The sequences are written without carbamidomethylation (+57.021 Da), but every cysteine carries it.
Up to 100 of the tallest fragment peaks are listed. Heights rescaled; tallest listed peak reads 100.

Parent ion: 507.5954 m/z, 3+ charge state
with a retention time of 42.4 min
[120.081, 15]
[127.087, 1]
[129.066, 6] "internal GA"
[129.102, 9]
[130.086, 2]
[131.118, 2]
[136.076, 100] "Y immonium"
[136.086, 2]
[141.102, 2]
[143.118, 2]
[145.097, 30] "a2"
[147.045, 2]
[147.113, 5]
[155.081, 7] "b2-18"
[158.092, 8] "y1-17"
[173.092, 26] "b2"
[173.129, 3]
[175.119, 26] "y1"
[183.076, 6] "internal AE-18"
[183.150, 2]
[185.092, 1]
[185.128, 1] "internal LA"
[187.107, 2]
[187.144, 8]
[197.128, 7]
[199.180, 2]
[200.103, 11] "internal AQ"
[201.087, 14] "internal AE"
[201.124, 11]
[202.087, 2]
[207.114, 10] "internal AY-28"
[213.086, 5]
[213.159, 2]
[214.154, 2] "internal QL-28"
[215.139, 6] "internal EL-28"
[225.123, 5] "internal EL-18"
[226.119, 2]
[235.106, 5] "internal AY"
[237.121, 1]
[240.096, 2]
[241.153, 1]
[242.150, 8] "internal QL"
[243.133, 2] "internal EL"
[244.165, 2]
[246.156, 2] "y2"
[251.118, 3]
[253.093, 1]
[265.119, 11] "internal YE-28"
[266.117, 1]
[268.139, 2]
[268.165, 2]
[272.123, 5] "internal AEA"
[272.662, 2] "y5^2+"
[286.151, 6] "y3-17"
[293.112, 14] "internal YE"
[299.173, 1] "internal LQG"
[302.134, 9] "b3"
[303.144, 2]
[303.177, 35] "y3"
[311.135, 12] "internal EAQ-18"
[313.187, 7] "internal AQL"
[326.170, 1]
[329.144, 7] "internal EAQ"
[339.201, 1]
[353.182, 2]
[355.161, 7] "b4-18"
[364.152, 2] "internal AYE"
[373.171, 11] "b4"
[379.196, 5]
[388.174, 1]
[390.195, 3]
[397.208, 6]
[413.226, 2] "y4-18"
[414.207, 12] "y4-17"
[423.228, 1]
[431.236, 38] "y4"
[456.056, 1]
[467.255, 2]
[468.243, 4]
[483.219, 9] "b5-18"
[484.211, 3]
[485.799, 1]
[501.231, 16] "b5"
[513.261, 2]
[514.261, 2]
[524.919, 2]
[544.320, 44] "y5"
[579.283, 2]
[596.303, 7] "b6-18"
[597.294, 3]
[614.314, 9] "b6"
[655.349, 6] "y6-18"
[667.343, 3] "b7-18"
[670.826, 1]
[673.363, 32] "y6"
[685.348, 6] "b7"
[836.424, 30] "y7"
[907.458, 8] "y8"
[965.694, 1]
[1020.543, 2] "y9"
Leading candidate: TAEAQLAYELQGAR - confident, 99%
Elemental formula: C65H105N19O23
Calculated mass: 1519.7631 Da
Intensity explained: 80%
Cleavages seen: 12 of 13
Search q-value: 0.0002
Observed mass: 1519.764 Da

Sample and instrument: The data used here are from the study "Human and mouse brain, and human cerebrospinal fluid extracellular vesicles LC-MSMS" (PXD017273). The study covers Homo sapiens and Mus musculus. Conditions of this sample: material: cerebrospinal fluid extracellular vesicles; extract: phosphatidylserine affinity capture (MagCapture), in-gel digestion. Protease for the digest: trypsin. Instrument = Q Exactive HF; fragmentation = HCD.